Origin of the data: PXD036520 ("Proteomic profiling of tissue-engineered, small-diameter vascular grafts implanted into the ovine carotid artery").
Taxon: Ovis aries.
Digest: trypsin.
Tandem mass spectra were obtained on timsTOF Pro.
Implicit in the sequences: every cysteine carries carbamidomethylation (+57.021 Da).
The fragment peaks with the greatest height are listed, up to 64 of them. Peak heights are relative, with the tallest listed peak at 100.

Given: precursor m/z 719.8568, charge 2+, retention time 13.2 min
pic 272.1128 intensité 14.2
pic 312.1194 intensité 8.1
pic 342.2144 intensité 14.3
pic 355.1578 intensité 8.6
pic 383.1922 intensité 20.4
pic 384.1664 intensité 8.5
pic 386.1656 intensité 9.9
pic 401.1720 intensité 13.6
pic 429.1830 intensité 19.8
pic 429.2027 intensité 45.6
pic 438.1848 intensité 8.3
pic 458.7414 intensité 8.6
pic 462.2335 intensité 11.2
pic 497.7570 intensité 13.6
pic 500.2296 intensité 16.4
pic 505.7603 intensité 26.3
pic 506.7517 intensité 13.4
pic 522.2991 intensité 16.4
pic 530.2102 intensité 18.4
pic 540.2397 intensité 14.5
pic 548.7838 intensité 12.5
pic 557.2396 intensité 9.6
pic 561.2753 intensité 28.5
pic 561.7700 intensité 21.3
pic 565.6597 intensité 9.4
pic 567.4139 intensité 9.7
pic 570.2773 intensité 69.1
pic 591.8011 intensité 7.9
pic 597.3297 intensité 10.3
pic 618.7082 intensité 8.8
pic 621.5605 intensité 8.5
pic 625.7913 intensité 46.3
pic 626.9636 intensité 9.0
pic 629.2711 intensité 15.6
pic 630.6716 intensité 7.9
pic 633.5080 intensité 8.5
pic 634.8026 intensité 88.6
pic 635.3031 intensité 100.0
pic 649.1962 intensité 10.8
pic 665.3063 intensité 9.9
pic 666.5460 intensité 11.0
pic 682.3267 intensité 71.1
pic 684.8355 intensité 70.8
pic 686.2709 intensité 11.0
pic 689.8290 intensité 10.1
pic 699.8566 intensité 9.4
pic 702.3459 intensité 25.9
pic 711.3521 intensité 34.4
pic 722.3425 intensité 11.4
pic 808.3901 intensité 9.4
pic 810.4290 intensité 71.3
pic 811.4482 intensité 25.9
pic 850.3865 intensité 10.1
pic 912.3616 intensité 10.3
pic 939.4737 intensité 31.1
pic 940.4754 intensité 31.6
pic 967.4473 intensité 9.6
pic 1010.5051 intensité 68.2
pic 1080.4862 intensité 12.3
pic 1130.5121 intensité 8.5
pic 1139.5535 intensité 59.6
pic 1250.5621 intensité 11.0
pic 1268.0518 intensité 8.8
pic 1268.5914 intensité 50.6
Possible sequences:
* AVEEAEKCYLAR	99%
Elemental formula: C61H99N17O21S
Calculated mass: 1437.6922 Da
Error: +4.7 ppm
Intensity explained: 64%
Bonds covered: 8 of 11
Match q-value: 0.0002
Protein match: Transferrin (TF, A0AC11C602)
Residues: 596-607
Explained peaks: 342.2144 is y3-NH3, 429.2027 is b4, 500.2296 is b5, 505.7603 is y8(2+), 522.2991 is y4, 561.2753 is y9-H2O(2+), 561.7700 is y9-NH3(2+), 570.2773 is y9(2+), 625.7913 is y10-H2O(2+), 629.2711 is b6, 634.8026 is y10(2+), 635.3031 is y10(2+) isotope, 665.3063 is y5-NH3, 682.3267 is y5, 711.3521 is p-NH3(2+), 810.4290 is y6, 939.4737 is y7, 940.4754 is y7 isotope, 1010.5051 is y8, 1080.4862 is b9, 1139.5535 is y9, 1250.5621 is y10-H2O, 1268.5914 is y10